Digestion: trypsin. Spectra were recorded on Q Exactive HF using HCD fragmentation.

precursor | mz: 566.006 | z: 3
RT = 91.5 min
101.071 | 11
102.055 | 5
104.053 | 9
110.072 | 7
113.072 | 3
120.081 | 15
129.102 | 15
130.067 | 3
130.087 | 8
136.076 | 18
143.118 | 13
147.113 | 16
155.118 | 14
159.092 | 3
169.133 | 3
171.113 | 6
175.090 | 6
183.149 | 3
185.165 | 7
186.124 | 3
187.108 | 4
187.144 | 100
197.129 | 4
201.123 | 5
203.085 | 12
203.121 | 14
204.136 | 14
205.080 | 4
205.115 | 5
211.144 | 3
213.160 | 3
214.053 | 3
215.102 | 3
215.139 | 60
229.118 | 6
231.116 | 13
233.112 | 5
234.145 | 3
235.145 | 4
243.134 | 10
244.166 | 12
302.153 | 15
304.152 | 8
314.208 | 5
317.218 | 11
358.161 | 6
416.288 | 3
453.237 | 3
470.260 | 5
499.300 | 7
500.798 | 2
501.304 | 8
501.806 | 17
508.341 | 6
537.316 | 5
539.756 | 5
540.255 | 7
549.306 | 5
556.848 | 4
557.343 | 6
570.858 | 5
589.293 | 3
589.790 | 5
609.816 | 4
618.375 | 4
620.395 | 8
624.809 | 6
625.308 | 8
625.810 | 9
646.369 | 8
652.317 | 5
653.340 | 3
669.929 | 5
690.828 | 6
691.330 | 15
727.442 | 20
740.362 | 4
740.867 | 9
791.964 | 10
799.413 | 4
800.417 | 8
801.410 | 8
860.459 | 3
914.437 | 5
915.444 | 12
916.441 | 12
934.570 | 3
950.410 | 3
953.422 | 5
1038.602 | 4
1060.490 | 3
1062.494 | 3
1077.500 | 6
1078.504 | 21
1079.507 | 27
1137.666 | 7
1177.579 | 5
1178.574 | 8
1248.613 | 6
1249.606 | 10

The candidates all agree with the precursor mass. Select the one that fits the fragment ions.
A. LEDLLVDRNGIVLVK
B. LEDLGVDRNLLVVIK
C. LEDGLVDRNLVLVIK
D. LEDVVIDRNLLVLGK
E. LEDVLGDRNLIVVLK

D
Ion matches (b and y): 7 for A, 6 for B, 6 for C, 11 for D and 7 for E.

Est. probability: 0.99
Matched peaks: Imm-E 102.055; y(1)-H2O 129.102; y(1)-NH3 130.087; y(1) 147.113; y(2)-H2O 186.124; y(2)-NH3 187.108; y(2) 204.136; a(2) 215.139; b(2) 243.134; y(3) 317.218; b(3) 358.161; y(4) 416.288; y(10)^2 570.858; y(11)^2 620.395; y(12)^2 669.929; y(13)^2 727.442; y(14)^2 791.964
Likely interfering peptide: TLVMAVYDFDRFSK, 3+, precursor 564.62. Ions: y(2) 234.145; b(3) 314.208; y(4) 537.316; y(6) 799.413; y(7) 914.437; y(8) 1077.500